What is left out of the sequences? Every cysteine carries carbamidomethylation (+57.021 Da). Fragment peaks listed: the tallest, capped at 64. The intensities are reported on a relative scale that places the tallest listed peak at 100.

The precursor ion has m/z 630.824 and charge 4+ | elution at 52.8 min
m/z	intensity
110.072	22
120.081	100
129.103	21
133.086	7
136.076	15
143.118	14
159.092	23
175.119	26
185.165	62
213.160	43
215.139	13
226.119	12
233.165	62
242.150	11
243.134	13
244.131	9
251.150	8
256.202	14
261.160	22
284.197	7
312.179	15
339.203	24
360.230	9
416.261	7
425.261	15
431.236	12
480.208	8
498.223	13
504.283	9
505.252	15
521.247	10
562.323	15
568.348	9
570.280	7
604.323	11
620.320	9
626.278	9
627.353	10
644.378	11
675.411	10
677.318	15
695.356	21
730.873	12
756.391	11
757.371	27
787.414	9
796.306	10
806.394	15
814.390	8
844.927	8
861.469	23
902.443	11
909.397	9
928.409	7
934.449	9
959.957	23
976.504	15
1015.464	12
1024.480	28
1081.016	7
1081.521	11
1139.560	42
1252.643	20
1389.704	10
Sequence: VLFLEDDDLAHIYDGELHIHR
Confidence in the match: good, 90%
Modifications: none
Molecular formula: C114H170N30O35
Theoretical neutral mass: 2519.2445 Da
Explained intensity: 67%
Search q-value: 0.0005
Source protein: Glutamine--fructose-6-phosphate aminotransferase [isomerizing] (GFA1, P14742)
Neutral mass: 2519.267 Da
Order not fixed by the main ion series: V1-L2, G15-E16
Fragment annotation: 110.07 Imm-H; 120.08 Imm-F; 136.08 Imm-Y; 175.12 y1; 185.17 a2; 213.16 b2; 215.14 internal LE-CO; 233.17 internal LF-CO; 243.13 internal LE; 251.15 internal HI; 261.16 internal LF; 312.18 y2; 360.23 b3; 425.26 y3; 431.24 y7++; 562.32 y4; 570.28 y9++; 675.41 y5; 695.36 y11++; 730.87 y12++; 787.41 y13++; 814.39 b7-H2O; 844.93 y14++; 861.47 y7; 902.44 y15++; 959.96 y16++; 976.50 y8; 1015.46 y17-H2O++; 1024.48 y17++; 1081.02 y18++; 1081.52 y18++ iso1; 1139.56 y9; 1252.64 y10; 1389.70 y11

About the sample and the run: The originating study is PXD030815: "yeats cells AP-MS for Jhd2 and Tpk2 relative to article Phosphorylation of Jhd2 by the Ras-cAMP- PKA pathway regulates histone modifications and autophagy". The sample is from Saccharomyces cerevisiae. Proteins were cut into peptides with trypsin. MS/MS on Q Exactive HF, fragmentation by HCD.